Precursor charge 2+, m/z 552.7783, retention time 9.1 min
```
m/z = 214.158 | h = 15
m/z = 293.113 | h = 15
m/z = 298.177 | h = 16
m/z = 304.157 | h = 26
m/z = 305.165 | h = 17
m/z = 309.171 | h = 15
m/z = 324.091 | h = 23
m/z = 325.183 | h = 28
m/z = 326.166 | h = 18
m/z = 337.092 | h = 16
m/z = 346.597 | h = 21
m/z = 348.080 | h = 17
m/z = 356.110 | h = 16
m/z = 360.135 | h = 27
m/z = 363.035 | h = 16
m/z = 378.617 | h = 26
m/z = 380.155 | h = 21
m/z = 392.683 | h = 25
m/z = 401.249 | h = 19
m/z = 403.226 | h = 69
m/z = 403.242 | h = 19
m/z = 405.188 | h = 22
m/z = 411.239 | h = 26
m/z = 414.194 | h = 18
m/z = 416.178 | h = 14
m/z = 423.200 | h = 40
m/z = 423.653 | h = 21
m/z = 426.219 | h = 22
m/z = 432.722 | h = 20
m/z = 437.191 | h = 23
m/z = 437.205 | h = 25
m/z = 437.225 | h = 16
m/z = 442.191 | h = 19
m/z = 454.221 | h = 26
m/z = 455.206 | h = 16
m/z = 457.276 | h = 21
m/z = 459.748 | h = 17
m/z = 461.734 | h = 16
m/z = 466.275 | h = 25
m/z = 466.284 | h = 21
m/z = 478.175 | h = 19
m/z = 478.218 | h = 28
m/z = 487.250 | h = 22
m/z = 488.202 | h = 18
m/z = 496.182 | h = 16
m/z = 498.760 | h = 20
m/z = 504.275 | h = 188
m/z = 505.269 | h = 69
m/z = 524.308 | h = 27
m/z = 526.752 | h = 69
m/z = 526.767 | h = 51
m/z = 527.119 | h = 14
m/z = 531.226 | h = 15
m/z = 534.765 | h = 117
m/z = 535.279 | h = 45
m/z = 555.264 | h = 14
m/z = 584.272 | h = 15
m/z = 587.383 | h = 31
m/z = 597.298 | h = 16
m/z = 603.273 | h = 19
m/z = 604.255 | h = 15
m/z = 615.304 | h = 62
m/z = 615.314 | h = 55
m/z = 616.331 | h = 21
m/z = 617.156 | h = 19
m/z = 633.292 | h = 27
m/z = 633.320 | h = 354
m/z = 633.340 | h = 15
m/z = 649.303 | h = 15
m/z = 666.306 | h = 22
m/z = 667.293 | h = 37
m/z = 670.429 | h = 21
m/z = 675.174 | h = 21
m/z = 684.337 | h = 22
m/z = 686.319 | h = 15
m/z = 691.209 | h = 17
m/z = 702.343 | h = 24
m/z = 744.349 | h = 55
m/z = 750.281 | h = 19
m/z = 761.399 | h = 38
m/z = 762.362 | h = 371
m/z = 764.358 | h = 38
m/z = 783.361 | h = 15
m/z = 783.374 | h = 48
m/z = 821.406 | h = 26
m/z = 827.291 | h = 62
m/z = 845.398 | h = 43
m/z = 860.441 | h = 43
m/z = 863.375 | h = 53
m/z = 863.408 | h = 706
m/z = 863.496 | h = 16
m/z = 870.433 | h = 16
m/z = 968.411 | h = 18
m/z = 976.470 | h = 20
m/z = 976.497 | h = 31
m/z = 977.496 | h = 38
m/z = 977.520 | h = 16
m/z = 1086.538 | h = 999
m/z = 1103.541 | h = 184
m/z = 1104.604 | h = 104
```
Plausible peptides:
1. QLTEETVER (confident, 99%)
Modifications: none
Molecular formula: C45H77N13O19
Theoretical neutral mass: 1103.5459 Da
Precursor mass error: -3.5 ppm
Protein: Glutamate--tRNA ligase (gltX, Q9A721)
Position in protein: 384-392
Protein's organism: Caulobacter vibrioides
Measured neutral mass: 1103.542 Da
Order taken from the database: E8-R9
Identified fragments: y2+ 304.157 | y3+ 403.226 | y4+ 504.275 | y5+ 633.320 | y6+ 762.362 | y7+ 863.408 | y8+ 976.497 | b6+ 702.343 | y4-NH3+ 487.250 | y5-H2O+ 615.314 | y6-H2O+ 744.349 | y7-H2O+ 845.398 | y7-H2O++ 423.200 | b3-H2O+ 325.183 | b3-NH3+ 326.166 | b4-H2O+ 454.221 | b4-NH3+ 455.206 | b7-H2O+ 783.374 | a2+ 214.158

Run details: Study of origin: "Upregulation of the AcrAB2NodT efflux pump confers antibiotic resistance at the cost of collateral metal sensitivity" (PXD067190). The sample derives from Caulobacter vibrioides. Peptides were produced with trypsin as the protease. MS/MS acquired on timsTOF Pro.